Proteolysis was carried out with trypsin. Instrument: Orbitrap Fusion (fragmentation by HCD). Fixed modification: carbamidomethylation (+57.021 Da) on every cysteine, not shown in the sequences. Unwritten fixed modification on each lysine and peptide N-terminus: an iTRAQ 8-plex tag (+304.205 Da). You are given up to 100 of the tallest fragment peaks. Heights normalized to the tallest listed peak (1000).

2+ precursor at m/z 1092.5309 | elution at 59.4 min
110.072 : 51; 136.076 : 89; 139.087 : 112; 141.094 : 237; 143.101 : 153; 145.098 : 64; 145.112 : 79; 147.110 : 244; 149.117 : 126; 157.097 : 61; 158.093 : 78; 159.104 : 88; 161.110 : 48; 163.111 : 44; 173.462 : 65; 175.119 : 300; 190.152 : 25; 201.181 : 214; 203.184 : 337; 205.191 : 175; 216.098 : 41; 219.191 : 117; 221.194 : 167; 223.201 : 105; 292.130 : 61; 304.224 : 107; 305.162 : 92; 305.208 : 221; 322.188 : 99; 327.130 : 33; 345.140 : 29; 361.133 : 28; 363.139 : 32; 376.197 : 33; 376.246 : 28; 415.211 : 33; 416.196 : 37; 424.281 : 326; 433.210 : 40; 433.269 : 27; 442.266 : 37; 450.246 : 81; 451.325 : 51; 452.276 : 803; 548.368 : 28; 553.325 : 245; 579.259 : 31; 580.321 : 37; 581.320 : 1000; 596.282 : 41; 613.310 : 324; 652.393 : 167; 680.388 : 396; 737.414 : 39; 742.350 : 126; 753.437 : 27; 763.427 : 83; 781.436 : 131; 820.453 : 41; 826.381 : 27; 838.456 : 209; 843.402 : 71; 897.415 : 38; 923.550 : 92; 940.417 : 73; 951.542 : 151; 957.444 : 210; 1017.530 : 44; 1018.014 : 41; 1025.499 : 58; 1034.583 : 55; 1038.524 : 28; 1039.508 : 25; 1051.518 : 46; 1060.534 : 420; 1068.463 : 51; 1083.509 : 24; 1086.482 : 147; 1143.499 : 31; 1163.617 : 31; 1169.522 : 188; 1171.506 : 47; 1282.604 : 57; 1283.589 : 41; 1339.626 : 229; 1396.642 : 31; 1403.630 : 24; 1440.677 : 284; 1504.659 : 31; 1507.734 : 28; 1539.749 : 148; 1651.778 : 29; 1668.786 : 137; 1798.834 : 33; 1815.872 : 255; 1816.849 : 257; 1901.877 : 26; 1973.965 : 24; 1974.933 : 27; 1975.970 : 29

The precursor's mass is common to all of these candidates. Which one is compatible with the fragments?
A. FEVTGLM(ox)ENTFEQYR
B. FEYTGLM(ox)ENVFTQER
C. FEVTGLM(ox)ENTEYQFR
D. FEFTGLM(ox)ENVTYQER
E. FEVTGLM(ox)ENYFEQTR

FEVTGLM(ox)ENTEYQFR, candidate C.

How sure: 0.99
What each peak is: 136.076: imm Y; 158.093: y_1-NH3; 175.119: y_1; 216.098: internal NT; 292.130: internal YQ; 305.162: y_2-NH3; 322.188: y_2; 327.130: internal ENT-H2O; 345.140: internal ENT; 424.281: a_1; 450.246: y_3; 452.276: b_1; 553.325: a_2; 581.320: b_2; 596.282: y_4-NH3; 613.310: y_4; 652.393: a_3; 680.388: b_3; 742.350: y_5; 763.427: b_4-H2O; 781.436: b_4; 820.453: b_5-H2O; 826.381: y_6-NH3; 838.456: b_5; 843.402: y_6; 923.550: a_6; 940.417: y_7-NH3; 951.542: b_6; 957.444: y_7; 1034.583: b_7-CH4SO; 1060.534: precursor-CH4SO²⁺; 1068.463: y_8-H2O; 1083.509: precursor-H2O²⁺; 1086.482: y_8; 1163.617: b_8-CH4SO; 1169.522: y_9-CH4SO; 1282.604: y_10-CH4SO; 1339.626: y_11-CH4SO; 1403.630: y_11; 1440.677: y_12-CH4SO; 1504.659: y_12; 1539.749: y_13-CH4SO; 1668.786: y_14-CH4SO